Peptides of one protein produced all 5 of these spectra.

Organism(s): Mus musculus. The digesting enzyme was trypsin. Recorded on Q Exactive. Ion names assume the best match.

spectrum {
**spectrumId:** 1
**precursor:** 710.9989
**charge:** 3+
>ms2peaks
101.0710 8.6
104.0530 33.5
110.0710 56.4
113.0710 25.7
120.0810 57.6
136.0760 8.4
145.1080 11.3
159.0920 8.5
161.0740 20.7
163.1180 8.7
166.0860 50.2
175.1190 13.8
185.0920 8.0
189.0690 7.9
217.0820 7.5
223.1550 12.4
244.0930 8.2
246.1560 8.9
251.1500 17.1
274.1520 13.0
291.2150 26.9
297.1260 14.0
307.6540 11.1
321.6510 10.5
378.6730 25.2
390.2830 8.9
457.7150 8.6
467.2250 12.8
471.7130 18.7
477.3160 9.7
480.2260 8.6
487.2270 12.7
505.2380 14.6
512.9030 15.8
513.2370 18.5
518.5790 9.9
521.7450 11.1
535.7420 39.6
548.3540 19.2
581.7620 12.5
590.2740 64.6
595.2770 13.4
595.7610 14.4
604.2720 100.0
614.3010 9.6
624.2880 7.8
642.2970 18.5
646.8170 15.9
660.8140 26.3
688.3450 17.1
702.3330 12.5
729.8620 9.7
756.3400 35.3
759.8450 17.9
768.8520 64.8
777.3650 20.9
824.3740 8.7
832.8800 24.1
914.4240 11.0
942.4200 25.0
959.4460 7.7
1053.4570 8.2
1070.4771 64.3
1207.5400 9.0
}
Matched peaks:
166.09  y1 +F
297.13  y2 +M
274.15  b1 +[iTRAQ4plex]-E
505.24  b4 +GSS
642.30  b5 +H
321.65  b5++
756.34  b6 +N
378.67  b6++
942.42  b7 +W
471.71  b7++
1070.48  b8 +Q
535.74  b8++
1207.54  b9 +H
604.27  b9++
660.81  b10++ +I
768.85  b12++ +TD
832.88  b13++ +Q
487.23  b4-H2O
624.29  b5-H2O
1053.46  b8-NH3
595.76  b9-NH3++
702.33  b11-H2O++
759.85  b12-H2O++
824.37  b13-NH3++
246.16  a1
614.30  a5
914.42  a7
161.07  GM-CO internal
189.07  GM internal
217.08  TD internal
223.16  HI-CO internal
244.09  DQ internal
251.15  HI internal
467.23  HITD internal
101.07  immonium Q
104.05  immonium M
110.07  immonium H
120.08  immonium F
159.09  immonium W
145.11  whole tag
Sequence: [iTRAQ4plex]-EGSSHNWQHITDQIGMF - firm

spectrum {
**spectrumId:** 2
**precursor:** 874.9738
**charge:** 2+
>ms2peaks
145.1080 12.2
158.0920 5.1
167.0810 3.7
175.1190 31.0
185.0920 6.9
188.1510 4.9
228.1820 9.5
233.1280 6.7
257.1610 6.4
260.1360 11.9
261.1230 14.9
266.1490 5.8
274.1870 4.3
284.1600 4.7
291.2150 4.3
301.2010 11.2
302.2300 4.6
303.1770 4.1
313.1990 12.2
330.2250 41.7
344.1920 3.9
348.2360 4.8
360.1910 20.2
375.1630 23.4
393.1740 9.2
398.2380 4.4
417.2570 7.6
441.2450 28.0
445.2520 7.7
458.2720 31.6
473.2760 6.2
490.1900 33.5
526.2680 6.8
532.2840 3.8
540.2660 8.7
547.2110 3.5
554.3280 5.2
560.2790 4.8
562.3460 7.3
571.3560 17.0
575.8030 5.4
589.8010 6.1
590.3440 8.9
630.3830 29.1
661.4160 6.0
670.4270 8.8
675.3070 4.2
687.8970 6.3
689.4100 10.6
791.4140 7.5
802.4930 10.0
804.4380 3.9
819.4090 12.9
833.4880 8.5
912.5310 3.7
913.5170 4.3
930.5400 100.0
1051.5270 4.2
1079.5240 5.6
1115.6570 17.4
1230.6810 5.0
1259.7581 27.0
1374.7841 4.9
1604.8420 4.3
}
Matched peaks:
175.12  y1 +R
274.19  y2 +V
458.27  y4 +PS
571.36  y5 +L
670.43  y6 +V
833.49  y7 +Y
930.54  y8 +P
1259.76  y10 +GK[iTRAQ4plex]
630.38  y10++
1374.78  y11 +N[Deamidated]
687.90  y11++
260.14  b1 +[iTRAQ4plex]-D
375.16  b2 +D
490.19  b3 +N[Deamidated]
547.21  b4 +G
819.41  b5 +K[iTRAQ4plex]
1079.52  b7 +PY
540.27  b7++
589.80  b8++ +V
158.09  y1-NH3
257.16  y2-NH3
344.19  y3-NH3
441.25  y4-NH3
554.33  y5-NH3
912.53  y8-H2O
913.52  y8-NH3
791.41  a5
1051.53  a7
167.08  PS-H2O internal
185.09  PS internal
233.13  PY-CO internal
261.12  PY internal
266.15  PSV-H2O internal
284.16  PSV internal
302.23  GK[iTRAQ4plex]-CO internal
330.23  GK[iTRAQ4plex] internal
360.19  PYV internal
445.25  N[Deamidated]GK[iTRAQ4plex] internal
473.28  PYVL internal
560.28  DN[Deamidated]GK[iTRAQ4plex] internal
590.34  GK[iTRAQ4plex]PY internal
145.11  whole tag
Sequence: [iTRAQ4plex]-DDN[Deamidated]GK[iTRAQ4plex]PYVLPSVR - firm

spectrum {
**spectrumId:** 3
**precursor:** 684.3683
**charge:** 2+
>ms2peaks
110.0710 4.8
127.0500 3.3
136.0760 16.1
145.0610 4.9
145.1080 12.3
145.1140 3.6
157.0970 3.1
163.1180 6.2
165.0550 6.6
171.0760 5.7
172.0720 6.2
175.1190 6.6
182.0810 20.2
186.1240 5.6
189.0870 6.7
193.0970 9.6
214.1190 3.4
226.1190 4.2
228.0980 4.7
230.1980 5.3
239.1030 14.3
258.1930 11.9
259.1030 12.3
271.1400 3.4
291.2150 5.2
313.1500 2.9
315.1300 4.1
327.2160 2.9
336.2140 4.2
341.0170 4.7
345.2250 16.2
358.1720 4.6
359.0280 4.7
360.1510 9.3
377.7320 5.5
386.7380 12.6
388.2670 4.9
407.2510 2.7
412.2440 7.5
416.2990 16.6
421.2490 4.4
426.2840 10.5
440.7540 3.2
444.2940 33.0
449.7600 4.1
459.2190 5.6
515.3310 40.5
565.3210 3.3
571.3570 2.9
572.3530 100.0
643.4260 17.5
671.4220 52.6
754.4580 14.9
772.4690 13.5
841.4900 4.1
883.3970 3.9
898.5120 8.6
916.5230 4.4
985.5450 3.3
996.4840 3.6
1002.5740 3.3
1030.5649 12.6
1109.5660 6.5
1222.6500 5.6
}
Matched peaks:
182.08  y1 +Y
239.10  y2 +G
258.19  b1 +[iTRAQ4plex]-I
345.23  b2 +S
444.29  b3 +V
515.33  b4 +A
572.35  b5 +G
671.42  b6 +V
772.47  b7 +T
916.52  b9 +SG
1030.56  b10 +N
327.22  b2-H2O
426.28  b3-H2O
754.46  b7-H2O
841.49  b8-H2O
898.51  b9-H2O
230.20  a1
416.30  a3
643.43  a6
1002.57  a10
127.05  SG-H2O internal
145.06  SG internal
157.10  GV internal
171.08  TS-H2O internal
172.07  GN internal
186.12  NV-CO internal
189.09  TS internal
214.12  NV internal
259.10  SGN internal
271.14  GNV internal
358.17  SGNV internal
360.15  TSGN internal
136.08  immonium Y
145.11  whole tag
Sequence: [iTRAQ4plex]-ISVAGVTSGNVGY - firm

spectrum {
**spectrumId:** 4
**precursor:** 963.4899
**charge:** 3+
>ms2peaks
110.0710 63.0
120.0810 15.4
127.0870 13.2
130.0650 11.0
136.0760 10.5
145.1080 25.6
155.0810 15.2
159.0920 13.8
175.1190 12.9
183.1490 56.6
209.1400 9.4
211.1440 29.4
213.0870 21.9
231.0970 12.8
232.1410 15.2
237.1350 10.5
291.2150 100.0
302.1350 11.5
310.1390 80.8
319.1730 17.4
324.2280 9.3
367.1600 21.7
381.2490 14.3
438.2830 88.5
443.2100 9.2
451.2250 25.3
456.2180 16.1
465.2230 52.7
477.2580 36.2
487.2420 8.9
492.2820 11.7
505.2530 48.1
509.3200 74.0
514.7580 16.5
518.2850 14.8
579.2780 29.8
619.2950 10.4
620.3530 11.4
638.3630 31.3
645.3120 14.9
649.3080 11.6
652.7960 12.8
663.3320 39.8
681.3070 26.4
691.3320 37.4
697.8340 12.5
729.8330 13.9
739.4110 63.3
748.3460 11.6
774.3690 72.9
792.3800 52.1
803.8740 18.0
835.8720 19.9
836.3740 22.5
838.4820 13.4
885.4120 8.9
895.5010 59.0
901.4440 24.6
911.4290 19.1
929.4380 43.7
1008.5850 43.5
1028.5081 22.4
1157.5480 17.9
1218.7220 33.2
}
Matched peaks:
291.22  y1 +K[iTRAQ4plex]
438.28  y2 +F
509.32  y3 +A
638.36  y4 +E
739.41  y5 +T
838.48  y6 +V
895.50  y7 +G
1008.59  y8 +L
1218.72  y10 +PI
232.14  b1 +[iTRAQ4plex]-S
319.17  b2 +S
505.25  b3 +W
691.33  b4 +W
792.38  b5 +T
929.44  b6 +H
465.22  b6++
1028.51  b7 +V
514.76  b7++
1157.55  b8 +E
579.28  b8++
652.80  b9++ +M[Oxidation]
681.31  b10++ +G
729.83  b11++ +P
835.87  b13++ +PD
620.35  y4-H2O
487.24  b3-H2O
774.37  b5-H2O
911.43  b6-H2O
456.22  b6-H2O++
477.26  a3
901.44  a6
127.09  GP-CO internal
155.08  GP internal
183.15  PI-CO internal
209.14  HV-CO internal
211.14  PI internal
213.09  PD internal
231.10  TE internal
237.14  HV internal
302.14  TEA internal
310.14  PPD internal
324.23  PIL internal
367.16  GPPD internal
381.25  PILG internal
110.07  immonium H
120.08  immonium F
159.09  immonium W
145.11  whole tag
836.37  b13++ isotope
Sequence: [iTRAQ4plex]-SSWWTHVEM[Oxidation]GPPDPILGVTEAFK[iTRAQ4plex] - firm

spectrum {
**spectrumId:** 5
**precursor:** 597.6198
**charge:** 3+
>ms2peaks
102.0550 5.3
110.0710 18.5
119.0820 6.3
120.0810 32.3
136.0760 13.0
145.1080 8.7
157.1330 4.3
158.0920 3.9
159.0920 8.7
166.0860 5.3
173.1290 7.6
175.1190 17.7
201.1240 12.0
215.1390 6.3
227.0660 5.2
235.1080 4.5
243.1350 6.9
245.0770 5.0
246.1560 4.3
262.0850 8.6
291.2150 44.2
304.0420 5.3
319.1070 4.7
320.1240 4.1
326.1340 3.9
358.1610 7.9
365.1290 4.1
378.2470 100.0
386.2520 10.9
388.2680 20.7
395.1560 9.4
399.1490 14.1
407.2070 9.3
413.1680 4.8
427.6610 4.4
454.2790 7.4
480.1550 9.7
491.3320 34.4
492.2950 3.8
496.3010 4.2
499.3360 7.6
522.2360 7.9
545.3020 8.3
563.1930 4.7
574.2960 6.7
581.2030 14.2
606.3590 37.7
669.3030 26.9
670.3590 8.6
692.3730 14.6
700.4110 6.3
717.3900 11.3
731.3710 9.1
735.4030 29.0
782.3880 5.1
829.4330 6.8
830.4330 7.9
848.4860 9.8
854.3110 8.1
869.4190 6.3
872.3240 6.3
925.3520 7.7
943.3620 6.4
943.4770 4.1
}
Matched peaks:
291.22  y1 +K[iTRAQ4plex]
378.25  y2 +S
491.33  y3 +I
606.36  y4 +D
735.40  y5 +E
848.49  y6 +L
262.09  b2 +TC[Carbamidomethyl]
319.11  b3 +G
581.20  b5 +FD
872.32  b8 +FSG
943.36  b9 +A
717.39  y5-H2O
563.19  b5-H2O
854.31  b8-H2O
925.35  b9-H2O
173.13  IS-CO internal
201.12  IS internal
215.14  LE-CO internal
227.07  ED-H2O internal
235.11  FS internal
243.14  LE internal
245.08  ED internal
320.12  GFD internal
358.16  LED internal
365.13  C[Carbamidomethyl]GF internal
480.16  C[Carbamidomethyl]GFD internal
102.06  immonium E
120.08  immonium F
145.11  whole tag
Sequence: TC[Carbamidomethyl]GFDFSGALEDISK[iTRAQ4plex] - firm

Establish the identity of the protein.
Aspartate aminotransferase, mitochondrial (Got2, P05202).

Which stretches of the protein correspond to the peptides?
SSWWTHVEMGPPDPILGVTEAFK (30-52), DDNGKPYVLPSVR (69-81), TCGFDFSGALEDISK (186-200), EGSSHNWQHITDQIGMF (365-381), ISVAGVTSGNVGY (408-420).

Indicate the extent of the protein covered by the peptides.
They cover 81 of 430 residues (19%).